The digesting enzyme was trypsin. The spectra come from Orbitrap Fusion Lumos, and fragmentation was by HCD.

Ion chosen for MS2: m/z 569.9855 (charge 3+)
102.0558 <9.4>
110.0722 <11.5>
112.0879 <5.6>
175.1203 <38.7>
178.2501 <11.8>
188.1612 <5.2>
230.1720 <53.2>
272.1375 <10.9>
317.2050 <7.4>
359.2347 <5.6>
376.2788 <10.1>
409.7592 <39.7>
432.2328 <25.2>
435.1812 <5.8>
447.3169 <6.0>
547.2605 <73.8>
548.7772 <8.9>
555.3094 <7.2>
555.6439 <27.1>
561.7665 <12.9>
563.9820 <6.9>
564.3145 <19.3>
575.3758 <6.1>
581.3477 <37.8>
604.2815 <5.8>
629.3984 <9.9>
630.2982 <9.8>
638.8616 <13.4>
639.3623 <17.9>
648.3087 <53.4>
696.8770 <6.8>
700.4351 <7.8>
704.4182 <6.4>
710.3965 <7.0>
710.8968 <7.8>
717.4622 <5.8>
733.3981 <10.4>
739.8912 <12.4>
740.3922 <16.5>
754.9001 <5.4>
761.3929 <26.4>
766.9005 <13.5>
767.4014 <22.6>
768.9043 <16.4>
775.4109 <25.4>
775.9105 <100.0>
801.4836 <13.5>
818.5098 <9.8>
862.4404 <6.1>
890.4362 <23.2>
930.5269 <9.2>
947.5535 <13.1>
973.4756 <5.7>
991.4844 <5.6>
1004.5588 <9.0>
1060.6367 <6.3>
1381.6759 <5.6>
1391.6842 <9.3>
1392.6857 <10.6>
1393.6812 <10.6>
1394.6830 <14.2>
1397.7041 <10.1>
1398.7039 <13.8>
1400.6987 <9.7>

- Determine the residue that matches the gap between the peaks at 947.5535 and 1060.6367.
  They sit 113.0832 apart, and that matches leucine or isoleucine (L/I) (residue mass 113.0841).

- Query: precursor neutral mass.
  1706.935 Da, from (m/z − 1.00728) × 3.

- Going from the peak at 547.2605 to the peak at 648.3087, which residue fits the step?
  A difference of 101.0482 is observed; it matches threonine (T), residue mass 101.0477.

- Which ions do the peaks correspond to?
  175.12 y1
717.46 y4
359.23 y4++
818.51 y5
409.76 y5++
947.55 y6
1060.64 y7
581.35 y8++
638.86 y9++
317.21 b1
432.23 b2
547.26 b3
648.31 b4
761.39 b5
890.44 b6
991.48 b7
710.40 b9++
272.14 y2-NH3
629.40 y3-NH3
700.44 y4-NH3
801.48 y5-NH3
930.53 y6-NH3
630.30 b4-H2O
973.48 b7-H2O
733.40 a5
862.44 a6
563.98 p-H2O+++
564.31 p-NH3+++
102.06 immonium E
112.09 immonium R-NH3
230.17 intact tag
639.36 y9++ isotope
710.90 b9++ isotope

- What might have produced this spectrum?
  (tmt)-SDDTLETAK(tmt)NR [0.99]